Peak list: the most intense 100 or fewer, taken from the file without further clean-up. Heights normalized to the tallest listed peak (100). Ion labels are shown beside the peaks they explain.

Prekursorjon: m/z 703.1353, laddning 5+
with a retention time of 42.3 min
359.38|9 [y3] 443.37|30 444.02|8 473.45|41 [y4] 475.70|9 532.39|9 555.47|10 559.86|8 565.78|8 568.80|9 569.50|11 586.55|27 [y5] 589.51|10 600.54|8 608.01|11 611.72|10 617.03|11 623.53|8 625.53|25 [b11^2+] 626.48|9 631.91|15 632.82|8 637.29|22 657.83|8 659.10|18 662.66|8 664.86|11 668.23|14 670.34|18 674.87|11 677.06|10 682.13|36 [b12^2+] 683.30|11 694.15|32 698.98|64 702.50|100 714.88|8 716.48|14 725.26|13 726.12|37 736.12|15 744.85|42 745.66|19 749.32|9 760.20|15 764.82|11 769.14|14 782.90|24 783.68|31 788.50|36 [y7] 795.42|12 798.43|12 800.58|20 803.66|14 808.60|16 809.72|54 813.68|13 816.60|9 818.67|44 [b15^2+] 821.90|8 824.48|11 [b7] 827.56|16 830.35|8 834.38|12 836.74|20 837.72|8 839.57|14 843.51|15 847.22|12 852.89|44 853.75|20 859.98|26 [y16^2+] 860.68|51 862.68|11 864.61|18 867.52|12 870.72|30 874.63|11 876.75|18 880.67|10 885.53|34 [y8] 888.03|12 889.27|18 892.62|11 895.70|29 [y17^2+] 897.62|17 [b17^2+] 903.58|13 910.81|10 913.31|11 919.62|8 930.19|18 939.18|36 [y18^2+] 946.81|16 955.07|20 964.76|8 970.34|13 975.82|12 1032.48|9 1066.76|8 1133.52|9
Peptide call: VSPC(+57.02)HSRQPSIISDASATEGDRSSTPSDINSPR
Probability correct: 99%
Molecular formula: C141H231N47O56S; Mass error: +0.2 ppm; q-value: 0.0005; From protein: Kazrin isoform X1 (KAZN, A0ABM5EL83); Position in protein: 363-395; Organism: Pogona vitticeps; Residues the ladder does not order: V1-R7, Q8-I11, S13-A15, T18-T25, S27-D28, S31-R33

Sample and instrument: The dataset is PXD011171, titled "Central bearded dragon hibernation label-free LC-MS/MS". The sample was sourced from Pogona vitticeps. Cleavage enzyme: trypsin. Run on Orbitrap Fusion Lumos. Low-resolution MS/MS; allow 0.5 m/z on fragment masses.